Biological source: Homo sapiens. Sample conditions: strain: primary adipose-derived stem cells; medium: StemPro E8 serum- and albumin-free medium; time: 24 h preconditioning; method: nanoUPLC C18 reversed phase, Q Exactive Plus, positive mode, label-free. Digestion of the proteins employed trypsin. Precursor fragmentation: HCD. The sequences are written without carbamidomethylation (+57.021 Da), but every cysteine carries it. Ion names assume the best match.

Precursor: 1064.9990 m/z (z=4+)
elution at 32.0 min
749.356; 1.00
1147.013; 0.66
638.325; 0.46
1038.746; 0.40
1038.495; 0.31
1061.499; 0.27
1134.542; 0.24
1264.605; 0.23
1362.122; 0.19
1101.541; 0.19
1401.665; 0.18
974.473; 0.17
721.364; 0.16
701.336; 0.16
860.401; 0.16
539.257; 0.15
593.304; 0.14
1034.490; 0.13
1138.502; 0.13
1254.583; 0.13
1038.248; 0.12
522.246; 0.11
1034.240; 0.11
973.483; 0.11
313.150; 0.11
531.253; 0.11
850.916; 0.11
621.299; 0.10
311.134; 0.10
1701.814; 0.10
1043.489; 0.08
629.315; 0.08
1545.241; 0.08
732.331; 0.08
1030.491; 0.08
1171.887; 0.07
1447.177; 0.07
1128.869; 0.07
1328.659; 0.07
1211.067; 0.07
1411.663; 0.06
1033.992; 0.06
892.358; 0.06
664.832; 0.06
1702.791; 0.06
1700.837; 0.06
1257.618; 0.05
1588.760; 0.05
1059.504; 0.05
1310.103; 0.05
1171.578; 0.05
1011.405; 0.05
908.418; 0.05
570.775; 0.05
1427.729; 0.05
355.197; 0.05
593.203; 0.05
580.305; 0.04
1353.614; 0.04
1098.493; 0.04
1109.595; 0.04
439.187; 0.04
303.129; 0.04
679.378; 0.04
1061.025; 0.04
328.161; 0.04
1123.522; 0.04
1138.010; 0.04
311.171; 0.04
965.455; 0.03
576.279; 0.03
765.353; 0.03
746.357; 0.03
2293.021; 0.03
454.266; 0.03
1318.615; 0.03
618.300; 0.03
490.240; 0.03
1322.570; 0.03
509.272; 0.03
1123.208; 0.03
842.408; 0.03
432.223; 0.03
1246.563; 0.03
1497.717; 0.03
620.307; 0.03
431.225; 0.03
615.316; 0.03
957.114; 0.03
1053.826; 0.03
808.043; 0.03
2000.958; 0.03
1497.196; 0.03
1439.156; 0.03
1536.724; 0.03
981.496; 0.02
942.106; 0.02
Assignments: [(490.240, "y3"), (618.300, "y4"), (746.357, "y5"), (860.401, "y6"), (973.483, "y7"), (1101.541, "y8"), (1264.605, "y9"), (1401.665, "y10"), (701.336, "y10++"), (1700.837, "y13"), (850.916, "y13++"), (908.418, "y14++"), (1098.493, "y17++"), (2293.021, "y18"), (1147.013, "y18++"), (1211.067, "y19++"), (1254.583, "y20++"), (1318.615, "y21++"), (1362.122, "y22++"), (1411.663, "y23++"), (1447.177, "y24++"), (1545.241, "y26++"), (1030.491, "y26+++"), (1588.760, "y27++"), (1059.504, "y27+++"), (1134.542, "y29+++"), (1497.196, "b27++"), (842.408, "y13-NH3++"), (1138.010, "y18-H2O++"), (1138.502, "y18-NH3++"), (1310.103, "y21-NH3++"), (1353.614, "y22-NH3++"), (1536.724, "y26-NH3++"), (974.473, "b18-NH3++"), (303.129, "int. SQS"), (313.150, "int. PQS"), (328.161, "int. AQQ"), (355.197, "int. SPVA"), (431.225, "int. SQSK"), (454.266, "int. PVAVS"), (509.272, "int. PQSPV"), (580.305, "int. PQSPVA"), (593.203, "int. PGCYD")]
Potential peptides:
1. [Acetyl]-QAQQMVQPQSPVAVSQSKPGCYDNGKHYQINQQWER (0.90)
Elemental formula: C182H278N56O59S2; Explained intensity: 43%; Bond coverage: 21 of 35; Protein: Fibronectin (FN1, P02751); Location: 32-67; Species: Homo sapiens; Residues the ladder does not order: Q1-Q7, P8-Q9, P11-V12, G20-Y22, N24-K26, W34-R36